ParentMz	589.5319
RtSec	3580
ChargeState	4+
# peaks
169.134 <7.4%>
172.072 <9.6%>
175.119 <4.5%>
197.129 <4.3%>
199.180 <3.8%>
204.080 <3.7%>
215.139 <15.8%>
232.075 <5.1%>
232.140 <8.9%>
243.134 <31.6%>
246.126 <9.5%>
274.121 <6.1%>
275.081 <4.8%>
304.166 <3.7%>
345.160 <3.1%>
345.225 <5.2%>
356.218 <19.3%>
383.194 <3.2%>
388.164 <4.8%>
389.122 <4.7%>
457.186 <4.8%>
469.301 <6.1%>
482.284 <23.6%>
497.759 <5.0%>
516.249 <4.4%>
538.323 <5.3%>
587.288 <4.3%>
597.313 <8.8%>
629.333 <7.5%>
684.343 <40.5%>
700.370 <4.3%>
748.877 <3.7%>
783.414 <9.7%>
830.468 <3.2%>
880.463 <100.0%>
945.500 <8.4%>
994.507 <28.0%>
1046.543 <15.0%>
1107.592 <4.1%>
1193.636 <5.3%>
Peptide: IELLC(+57.02)AC(+57.02)GGNC(+57.02)LNPVSDHIGR
Confidence: near certain
PTMs: carbamidomethylation on C5, carbamidomethylation on C7 and carbamidomethylation on C11; Calculated monoisotopic mass: 2354.0930 Da; Intensity explained: 87%; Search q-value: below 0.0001; From protein: Uncharacterized protein (SMACR_07978, A0A8S8ZTL5); Location: 214-234; Order taken from the database: I1-E2, C7-C11
Interpreted peaks:
- 175.12: y1 +R
- 232.14: y2 +G
- 345.23: y3 +I
- 482.28: y4 +H
- 597.31: y5 +D
- 684.34: y6 +S
- 783.41: y7 +V
- 880.46: y8 +P
- 994.51: y9 +N
- 497.76: y9++
- 1107.59: y10 +L
- 243.13: b2 +IE
- 356.22: b3 +L
- 469.30: b4 +L
- 629.33: b5 +C(+57.02)
- 700.37: b6 +A
- 215.14: a2
- 169.13: internal PV-CO
- 172.07: internal GN
- 197.13: internal PV
- 204.08: internal C(+57.02)A-CO
- 232.08: internal C(+57.02)A
- 246.13: internal LC(+57.02)-CO
- 274.12: internal LC(+57.02)
- 275.08: internal NC(+57.02)
- 345.16: internal LC(+57.02)A
- 388.16: internal NC(+57.02)L
- 389.12: internal C(+57.02)GGN
- 516.25: internal ELLC(+57.02)

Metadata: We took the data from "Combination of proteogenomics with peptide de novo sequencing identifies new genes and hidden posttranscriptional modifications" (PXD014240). The sample was obtained from Sordaria macrospora. enzyme=trypsin.